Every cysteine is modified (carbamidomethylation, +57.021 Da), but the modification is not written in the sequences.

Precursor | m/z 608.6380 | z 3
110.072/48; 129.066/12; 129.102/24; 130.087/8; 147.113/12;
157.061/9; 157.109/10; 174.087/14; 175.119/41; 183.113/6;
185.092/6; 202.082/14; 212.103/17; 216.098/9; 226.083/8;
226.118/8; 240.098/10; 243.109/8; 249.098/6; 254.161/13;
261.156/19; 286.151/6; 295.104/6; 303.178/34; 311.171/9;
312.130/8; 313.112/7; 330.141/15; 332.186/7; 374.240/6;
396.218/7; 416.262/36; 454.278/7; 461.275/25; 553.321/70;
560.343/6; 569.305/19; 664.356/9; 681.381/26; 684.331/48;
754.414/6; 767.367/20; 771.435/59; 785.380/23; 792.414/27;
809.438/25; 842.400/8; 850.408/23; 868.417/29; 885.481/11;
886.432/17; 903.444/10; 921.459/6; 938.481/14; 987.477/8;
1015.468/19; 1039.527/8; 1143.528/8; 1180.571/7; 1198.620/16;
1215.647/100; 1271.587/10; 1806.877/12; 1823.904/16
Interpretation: RPSLDDTTEQQHIQR
Conf.: almost certain
Alternative assignments: n/a
Mass error: -0.0 ppm
Share of listed intensity explained: 53%
Bonds covered: 12 of 14
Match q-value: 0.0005
Measured neutral mass: 1822.892 Da
Order taken from the database: R1-P2, S3-L4
Labelled peaks: 175.119: y1, 303.178: y2, 416.262: y3, 553.321: y4, 681.381: y5, 809.438: y6, 938.481: y7, 1039.527: y8, 254.161: b2, 454.278: b4, 569.305: b5, 684.331: b6, 785.380: b7, 886.432: b8, 1015.468: b9, 1143.528: b10, 1271.587: b11, 157.109: y1-H2O, 286.151: y2-NH3, 664.356: y5-NH3, 792.414: y6-NH3, 921.459: y7-NH3, 767.367: b7-H2O, 868.417: b8-H2O, 987.477: a9, 1823.904: prec, 185.092: internal-PS, 110.072: imm H

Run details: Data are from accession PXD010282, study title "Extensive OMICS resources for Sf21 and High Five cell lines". Species listed for the study: Spodoptera frugiperda and Trichoplusia ni. Sample conditions: strain: Sf21; material: cells; extract: tryptic peptides, high pH reversed-phase prefractionated; method: MaxQuant Andromeda peak list, HCD FTMS. Proteins were proteolysed with trypsin. The peak lists were processed by MaxQuant, which moves fragments of known charge to their 1+ m/z.